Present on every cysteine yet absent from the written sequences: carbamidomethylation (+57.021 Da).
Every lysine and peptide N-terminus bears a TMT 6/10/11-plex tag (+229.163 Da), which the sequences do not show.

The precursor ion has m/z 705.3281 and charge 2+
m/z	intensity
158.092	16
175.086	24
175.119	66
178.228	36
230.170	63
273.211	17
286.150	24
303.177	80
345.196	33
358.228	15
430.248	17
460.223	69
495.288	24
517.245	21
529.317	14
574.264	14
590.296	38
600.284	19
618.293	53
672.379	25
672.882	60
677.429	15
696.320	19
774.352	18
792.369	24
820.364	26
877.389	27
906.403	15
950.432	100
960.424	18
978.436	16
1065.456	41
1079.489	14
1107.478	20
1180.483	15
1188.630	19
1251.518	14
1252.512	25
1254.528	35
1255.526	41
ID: DDGTW(ox)GTEQR
Conf.: probable, 90%
Modifications: oxidation on W5; Elemental formula: C55[13C]4H89N16[15N]O23; Calculated mass: 1408.6422 Da; Precursor mass error: -0.4 ppm; Explained intensity: 65%; Order not fixed by the main ion series: none
Peak assignments: 158.092 is y1-NH3; 175.119 is y1; 230.170 is whole tag; 286.150 is y2-NH3; 303.177 is y2; 345.196 is b1; 460.223 is b2; 517.245 is b3; 590.296 is a4; 600.284 is b4-H2O; 618.293 is b4; 696.320 is precursor-H2O 2+; 774.352 is y6-H2O; 792.369 is y6; 820.364 is b5; 877.389 is b6; 950.432 is y8; 960.424 is b7-H2O; 978.436 is b7; 1065.456 is y9; 1079.489 is a8; 1107.478 is b8

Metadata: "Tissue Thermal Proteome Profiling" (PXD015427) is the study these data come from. Species: Rattus norvegicus. The protease here was trypsin. How were the spectra acquired? On Q Exactive, using HCD.